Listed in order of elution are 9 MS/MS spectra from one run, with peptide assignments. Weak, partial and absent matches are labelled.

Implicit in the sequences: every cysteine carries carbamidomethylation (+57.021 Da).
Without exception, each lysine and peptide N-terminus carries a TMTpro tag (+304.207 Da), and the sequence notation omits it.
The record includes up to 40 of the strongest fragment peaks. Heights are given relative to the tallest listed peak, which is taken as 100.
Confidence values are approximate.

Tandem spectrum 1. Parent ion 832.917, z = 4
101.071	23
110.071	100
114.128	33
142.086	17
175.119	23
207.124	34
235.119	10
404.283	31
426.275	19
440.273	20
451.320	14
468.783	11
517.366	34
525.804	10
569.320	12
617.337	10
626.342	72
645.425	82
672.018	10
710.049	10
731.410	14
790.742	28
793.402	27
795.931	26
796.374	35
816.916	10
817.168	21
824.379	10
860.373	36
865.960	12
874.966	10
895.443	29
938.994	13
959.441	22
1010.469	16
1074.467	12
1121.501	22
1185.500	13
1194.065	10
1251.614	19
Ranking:
1. VIQPHGGGSNPLEGTQHLQDVPY[+79.9663]VM[+15.9949]VR, 0.99
Calculated mass: 3327.6396 Da; Explained intensity: 83%; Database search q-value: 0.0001
Peak identities: y1 (175.119) | y6 (860.373) | y7 (959.441) | y8 (1074.467) | b1 (404.283) | b2 (517.366) | b3 (645.425) | b5 2+ (440.273) | b6 2+ (468.783) | b8 2+ (525.804) | b9 2+ (569.320) | b10 2+ (626.342) | b12 2+ (731.410) | b13 2+ (795.931) | b15 2+ (874.966) | b16 2+ (938.994) | b17 3+ (672.018) | b20 3+ (790.742) | y6-CH4SO (796.374) | y7-CH4SO (895.443) | y8-CH4SO (1010.469) | y9-NH3 (1185.500) | y10-CH4SO (1251.614) | b10-H2O 2+ (617.337) | b15-H2O 2+ (865.960) | precursor-CH4SO 4+ (816.916) | internal-PH-CO (207.124) | internal-PH (235.119) | imm(Q) (101.071) | imm(H) (110.071) | precursor-CH4SO 4+ M+1 (817.168)

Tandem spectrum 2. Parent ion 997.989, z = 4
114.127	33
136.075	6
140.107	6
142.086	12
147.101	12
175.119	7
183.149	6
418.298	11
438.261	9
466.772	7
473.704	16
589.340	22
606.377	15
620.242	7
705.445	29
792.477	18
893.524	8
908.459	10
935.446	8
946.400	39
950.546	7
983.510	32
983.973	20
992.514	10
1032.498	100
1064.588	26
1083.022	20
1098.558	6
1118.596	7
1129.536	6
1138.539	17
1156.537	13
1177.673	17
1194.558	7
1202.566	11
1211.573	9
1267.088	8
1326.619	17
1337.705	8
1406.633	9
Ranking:
1. ITSVSTGNLCTEEQTPPPRPEAYPIPTQTY[+79.9663]TR, 0.99
Calculated mass: 3987.9250 Da; Explained intensity: 68%
Peak identities: y1 (175.119) | y4 (620.242) | y7 (946.400) | y7 2+ (473.704) | y9 (1156.537) | y15 2+ (935.446) | y16 2+ (983.973) | y17 2+ (1032.498) | y18 2+ (1083.022) | y20 2+ (1211.573) | y22 2+ (1326.619) | y23 2+ (1406.633) | b1 (418.298) | b3 (606.377) | b4 (705.445) | b5 (792.477) | b6 (893.524) | b7 (950.546) | b8 (1064.588) | b9 (1177.673) | b10 (1337.705) | y20-H2O 2+ (1202.566) | y21-H2O 2+ (1267.088) | imm(Y) (136.075)

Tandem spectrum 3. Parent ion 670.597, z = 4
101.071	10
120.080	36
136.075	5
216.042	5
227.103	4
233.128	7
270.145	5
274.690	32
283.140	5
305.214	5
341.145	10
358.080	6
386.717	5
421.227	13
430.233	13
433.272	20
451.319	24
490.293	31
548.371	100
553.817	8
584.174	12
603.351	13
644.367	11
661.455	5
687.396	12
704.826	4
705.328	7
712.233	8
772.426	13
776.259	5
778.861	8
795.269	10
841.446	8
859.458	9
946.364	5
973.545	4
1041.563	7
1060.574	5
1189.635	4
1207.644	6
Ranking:
1. QGPGQSLSFPENY[+79.9663]QTLPK, 0.75
2. QGPGQSLSFPENYQT[+79.9663]LPK, 0.10
3. QGPGQSLS[+79.9663]FPENYQTLPK, 0.05
Peak identities (first sequence): y1 (451.319) | y2 (548.371) | y2 2+ (274.690) | y3 (661.455) | b1 (433.272) | b2 (490.293) | b4 (644.367) | b5 (772.426) | b6 (859.458) | b6-H2O (841.446) | b8-H2O (1041.563) | internal-PE (227.103) | internal-PGQ (283.140) | internal-PEN (341.145) | internal-NY[+79.9663] (358.080) | internal-PENY[+79.9663] (584.174) | internal-PENY[+79.9663]Q (712.233) | imm(Q) (101.071) | imm(F) (120.080) | imm(Y) (136.075) | imm(Y(ph)) (216.042) | whole tag (305.214)

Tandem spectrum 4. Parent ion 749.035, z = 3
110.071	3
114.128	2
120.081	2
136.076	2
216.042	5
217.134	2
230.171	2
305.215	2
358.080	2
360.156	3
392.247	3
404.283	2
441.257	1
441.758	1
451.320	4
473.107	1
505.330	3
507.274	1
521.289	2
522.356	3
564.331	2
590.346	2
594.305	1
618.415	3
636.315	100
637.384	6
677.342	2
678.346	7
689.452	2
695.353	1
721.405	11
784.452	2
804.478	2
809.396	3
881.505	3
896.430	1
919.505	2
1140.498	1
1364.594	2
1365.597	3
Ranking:
1. VTIADDY[+79.9663]SDPFDAK, 0.95
Calculated mass: 2244.0848 Da; Explained intensity: 25%
Peak identities: y1 (451.320) | y2 (522.356) | y3 (637.384) | y4 (784.452) | y5 (881.505) | y5 2+ (441.257) | b1 (404.283) | b2 (505.330) | b3 (618.415) | b4 (689.452) | b5 (804.478) | b6 (919.505) | b9 (1364.594) | imm(F) (120.081) | imm(Y) (136.076) | imm(Y(ph)) (216.042) | whole tag (305.215) | y5 2+ M+1 (441.758) | b9 M+1 (1365.597)

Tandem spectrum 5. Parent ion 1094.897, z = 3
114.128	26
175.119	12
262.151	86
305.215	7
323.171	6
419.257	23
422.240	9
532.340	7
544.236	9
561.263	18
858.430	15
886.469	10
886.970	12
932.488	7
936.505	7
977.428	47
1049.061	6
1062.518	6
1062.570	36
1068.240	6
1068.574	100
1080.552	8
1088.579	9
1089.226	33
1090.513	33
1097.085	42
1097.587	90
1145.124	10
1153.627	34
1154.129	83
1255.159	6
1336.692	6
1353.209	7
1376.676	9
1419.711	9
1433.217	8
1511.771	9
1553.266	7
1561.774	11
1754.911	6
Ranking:
1. NIY[+79.9663]SDIPPQVPVRPISYTPSIPSDSR, 0.90
Calculated mass: 3281.6658 Da; Explained intensity: 72%; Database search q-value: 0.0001
Peak identities: y1 (175.119) | y2 (262.151) | y5 (561.263) | y8 (858.430) | y13 (1419.711) | y16 2+ (886.469) | y20 2+ (1097.085) | y21 2+ (1153.627) | b1 (419.257) | b2 (532.340) | b5 (977.428) | b6 (1090.513) | b13 2+ (932.488) | y5-NH3 (544.236) | y16-NH3 (1754.911) | y20-NH3 2+ (1088.579) | y21-NH3 2+ (1145.124) | b21-NH3 2+ (1353.209) | a6 (1062.518) | precursor-NH3 3+ (1089.226) | internal-PPQ (323.171) | internal-PPQV (422.240) | whole tag (305.215) | y16 2+ M+1 (886.970) | y20 2+ M+1 (1097.587) | y21 2+ M+1 (1154.129)

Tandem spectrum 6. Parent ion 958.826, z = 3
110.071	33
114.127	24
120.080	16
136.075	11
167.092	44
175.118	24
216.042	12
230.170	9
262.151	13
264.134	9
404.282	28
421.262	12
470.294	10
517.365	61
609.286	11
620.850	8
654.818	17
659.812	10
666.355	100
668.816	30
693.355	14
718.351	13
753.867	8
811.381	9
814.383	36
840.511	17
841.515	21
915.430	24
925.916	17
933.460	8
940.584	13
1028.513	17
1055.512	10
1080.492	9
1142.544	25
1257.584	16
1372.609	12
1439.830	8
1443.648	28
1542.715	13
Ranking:
1. VLPPEVADGGVVDSGVY[+79.9663]AVPPPAER, 0.60
Peak identities: y1 (175.118) | y6 (666.355) | b1 (404.282) | b2 (517.365) | b5 (840.511) | y11-H2O 2+ (609.286) | imm(Y) (136.075) | imm(Y(ph)) (216.042)

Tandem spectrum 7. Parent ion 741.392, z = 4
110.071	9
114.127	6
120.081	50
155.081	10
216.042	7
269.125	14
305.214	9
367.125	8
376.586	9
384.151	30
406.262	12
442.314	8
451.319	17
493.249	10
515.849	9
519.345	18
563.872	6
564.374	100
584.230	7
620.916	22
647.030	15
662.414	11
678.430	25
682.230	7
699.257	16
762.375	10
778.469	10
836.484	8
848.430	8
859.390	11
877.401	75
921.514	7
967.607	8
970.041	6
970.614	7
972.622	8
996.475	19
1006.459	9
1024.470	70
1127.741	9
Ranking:
1. TLY[+79.9663]DFPGNDAEDLPFKK, 0.99
Calculated mass: 2961.5347 Da; Explained intensity: 84%; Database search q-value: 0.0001
Peak identities: y1 (451.319) | y2 2+ (442.314) | y3 2+ (515.849) | y4 (1127.741) | y4 2+ (564.374) | y4 3+ (376.586) | y5 2+ (620.916) | y6 2+ (678.430) | y8 2+ (778.469) | y11 2+ (921.514) | y12 2+ (970.041) | y12 3+ (647.030) | b1 (406.262) | b2 (519.345) | b3 (762.375) | b4 (877.401) | b5 (1024.470) | b4-H2O (859.390) | b5-H2O (1006.459) | a5 (996.475) | internal-PG (155.081) | internal-PGN (269.125) | internal-PGND (384.151) | internal-PGNDAE (584.230) | imm(F) (120.081) | imm(Y(ph)) (216.042) | whole tag (305.214)

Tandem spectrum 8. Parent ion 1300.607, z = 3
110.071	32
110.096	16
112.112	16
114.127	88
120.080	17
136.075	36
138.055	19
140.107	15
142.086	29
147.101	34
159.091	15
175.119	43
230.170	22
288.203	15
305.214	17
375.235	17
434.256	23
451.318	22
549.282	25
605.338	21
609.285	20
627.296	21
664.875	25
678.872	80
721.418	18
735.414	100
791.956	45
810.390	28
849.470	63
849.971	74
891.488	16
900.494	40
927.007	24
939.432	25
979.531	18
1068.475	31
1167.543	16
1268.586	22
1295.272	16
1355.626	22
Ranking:
1. EDKNNFLIDTASESEY[+79.9663]STVEECFQSLR, 0.80
2. EDKNNFLIDTASES[+79.9663]EYSTVEECFQSLR, 0.05
3. EDKNNFLIDTAS[+79.9663]ESEYSTVEECFQSLR, 0.05
Peak identities (first sequence): y1 (175.119) | y2 (288.203) | y3 (375.235) | y6 (810.390) | y7 (939.432) | y8 (1068.475) | y9 (1167.543) | y10 (1268.586) | y11 (1355.626) | b1 (434.256) | b2 (549.282) | b5 2+ (605.338) | b6 2+ (678.872) | b7 2+ (735.414) | b8 2+ (791.956) | b9 2+ (849.470) | b10-NH3 2+ (891.488) | b11-NH3 2+ (927.007) | imm(F) (120.080) | imm(Y) (136.075) | whole tag (305.214) | b9 2+ M+1 (849.971)

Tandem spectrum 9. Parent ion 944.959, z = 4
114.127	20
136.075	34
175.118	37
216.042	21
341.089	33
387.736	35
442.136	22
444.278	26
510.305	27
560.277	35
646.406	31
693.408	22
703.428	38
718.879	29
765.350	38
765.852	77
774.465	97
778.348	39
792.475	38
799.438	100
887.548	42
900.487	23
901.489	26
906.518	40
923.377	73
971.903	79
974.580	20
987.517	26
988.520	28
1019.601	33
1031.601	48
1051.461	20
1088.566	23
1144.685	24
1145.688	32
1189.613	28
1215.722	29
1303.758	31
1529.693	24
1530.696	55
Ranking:
1. SISTVNLSENSSVVIPPPDY[+79.9663]LECLSMGAAADR, 0.90
Calculated mass: 3775.8010 Da; Explained intensity: 38%; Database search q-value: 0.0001
Peak identities: y1 (175.118) | y6 (560.277) | y8 (778.348) | y10 (1051.461) | y16 2+ (923.377) | y17 2+ (971.903) | b4 (693.408) | b5 (792.475) | b6 (906.518) | b7 (1019.601) | b5-H2O (774.465) | imm(Y) (136.075) | imm(Y(ph)) (216.042)

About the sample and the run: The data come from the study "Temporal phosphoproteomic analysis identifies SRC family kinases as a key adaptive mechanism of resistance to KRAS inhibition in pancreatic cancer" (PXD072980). The sample was taken from Homo sapiens. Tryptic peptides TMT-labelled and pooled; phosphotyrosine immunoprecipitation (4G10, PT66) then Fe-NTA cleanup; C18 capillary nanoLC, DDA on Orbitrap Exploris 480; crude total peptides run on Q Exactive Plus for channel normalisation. Sample details: strain: Panc 04.03; material: pancreatic cancer cells. The proteins were cleaved with trypsin. The mass spectrometer used was Orbitrap Exploris 480, with HCD as the fragmentation method.